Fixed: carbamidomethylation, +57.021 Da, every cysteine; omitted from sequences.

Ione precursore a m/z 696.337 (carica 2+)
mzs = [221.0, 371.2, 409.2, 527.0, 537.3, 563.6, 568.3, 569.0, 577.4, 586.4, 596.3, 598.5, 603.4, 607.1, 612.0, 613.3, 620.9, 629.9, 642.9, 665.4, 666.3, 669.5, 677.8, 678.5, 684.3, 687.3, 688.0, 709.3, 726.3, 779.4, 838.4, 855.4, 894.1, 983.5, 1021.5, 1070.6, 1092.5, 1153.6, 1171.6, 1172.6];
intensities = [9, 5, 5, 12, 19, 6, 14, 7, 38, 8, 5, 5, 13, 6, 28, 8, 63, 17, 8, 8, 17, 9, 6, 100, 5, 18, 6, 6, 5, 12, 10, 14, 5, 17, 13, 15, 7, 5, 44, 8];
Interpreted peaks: 620.9 is b12-H2O++ | 1171.6 is b11 | 577.4 is b11-H2O++ | 537.3 is y5 | 687.3 is parent-H2O++ | 666.3 is y6 | 629.9 is b12++ | 983.5 is b9 | 1070.6 is b10 | 855.4 is b8 | 1021.5 is y9 | 603.4 is y11++ | 779.4 is y7 | 838.4 is b8-NH3 | 221.0 is y2 | 586.4 is b11++ | 613.3 is b6 | 1172.6 is b11 iso1 | 1092.5 is y10 | 709.3 is b7-NH3 | 409.2 is y4 | 596.3 is b6-NH3 | 1153.6 is b11-H2O | 371.2 is b4 | 726.3 is b7
Sequence: GEIANQLEKSTSD
Confidence in the match: firm, 99%
Modifications: none
Calculated mass: 1390.6576 Da
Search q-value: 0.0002
Order not fixed by the main ion series: G1-E2, N5-Q6

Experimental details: Sample details: run type: standard; material: synthetic tryptic peptide pool. Note that the data were acquired on Orbitrap Fusion ETD with CID fragmentation. Fragment tolerance: 0.5 m/z. Origin: chemical peptide synthesis.